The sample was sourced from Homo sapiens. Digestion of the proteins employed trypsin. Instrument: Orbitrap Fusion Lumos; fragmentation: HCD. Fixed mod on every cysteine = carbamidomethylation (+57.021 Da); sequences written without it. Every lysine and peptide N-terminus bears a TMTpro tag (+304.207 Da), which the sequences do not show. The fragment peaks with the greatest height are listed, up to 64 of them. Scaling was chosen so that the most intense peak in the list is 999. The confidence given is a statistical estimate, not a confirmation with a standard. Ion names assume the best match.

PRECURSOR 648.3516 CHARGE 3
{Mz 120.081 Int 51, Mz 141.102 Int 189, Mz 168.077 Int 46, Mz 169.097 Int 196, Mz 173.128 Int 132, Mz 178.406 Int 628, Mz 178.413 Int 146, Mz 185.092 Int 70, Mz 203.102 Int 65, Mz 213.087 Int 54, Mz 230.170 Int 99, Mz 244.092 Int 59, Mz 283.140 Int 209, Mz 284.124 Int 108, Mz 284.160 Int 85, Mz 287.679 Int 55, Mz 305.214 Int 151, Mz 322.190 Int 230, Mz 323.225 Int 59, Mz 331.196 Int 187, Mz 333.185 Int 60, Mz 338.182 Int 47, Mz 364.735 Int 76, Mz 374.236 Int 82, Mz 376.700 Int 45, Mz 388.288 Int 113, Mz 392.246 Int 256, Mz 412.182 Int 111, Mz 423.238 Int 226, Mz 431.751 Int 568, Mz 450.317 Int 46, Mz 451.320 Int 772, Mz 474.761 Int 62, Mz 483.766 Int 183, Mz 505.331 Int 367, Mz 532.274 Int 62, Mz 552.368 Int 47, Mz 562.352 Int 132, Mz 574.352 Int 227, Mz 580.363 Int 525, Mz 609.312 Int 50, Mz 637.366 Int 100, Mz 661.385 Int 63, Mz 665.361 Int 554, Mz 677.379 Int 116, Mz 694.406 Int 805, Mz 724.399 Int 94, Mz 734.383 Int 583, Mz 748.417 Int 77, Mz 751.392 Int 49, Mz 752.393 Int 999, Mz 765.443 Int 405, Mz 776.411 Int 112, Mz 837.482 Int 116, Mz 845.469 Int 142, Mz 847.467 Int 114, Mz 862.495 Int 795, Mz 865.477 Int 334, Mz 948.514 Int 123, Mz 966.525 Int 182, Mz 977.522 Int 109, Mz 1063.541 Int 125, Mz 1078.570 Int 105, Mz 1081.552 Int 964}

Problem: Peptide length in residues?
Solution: 12 residues in total.

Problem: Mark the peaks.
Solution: b4 at 752.393 | b7 at 1081.552 | y3 at 694.406 | y5 at 862.495 | y1 at 451.320 | b4-H2O at 734.383 | y5²⁺ at 431.751 | b3 at 665.361 | y2 at 580.363 | y4 at 765.443 | b2 at 505.331 | b5 at 865.477 | b1 at 392.246 | y5-NH3²⁺ at 423.238 | PAN internal at 283.140 | PA internal at 169.097 | PA-CO internal at 141.102 | b6 at 966.525 | cleaved tag at 305.214 | y5-NH3 at 845.469 | y2-H2O at 562.352 | b7-H2O at 1063.541 | b6-H2O at 948.514 | a5 at 837.482 | y3-NH3 at 677.379 | b5-H2O at 847.467 | y11²⁺ at 776.411 | PANE internal at 412.182 | y6 at 977.522 | DPA internal at 284.124 | y7 at 1078.570 | a3 at 637.366 | a4 at 724.399 | y4-NH3 at 748.417 | DP-CO internal at 185.092 | NE internal at 244.092 | DP internal at 213.087

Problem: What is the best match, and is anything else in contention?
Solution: SLCSITDPANEK (near certain, 99%)

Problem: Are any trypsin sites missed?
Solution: No missed sites.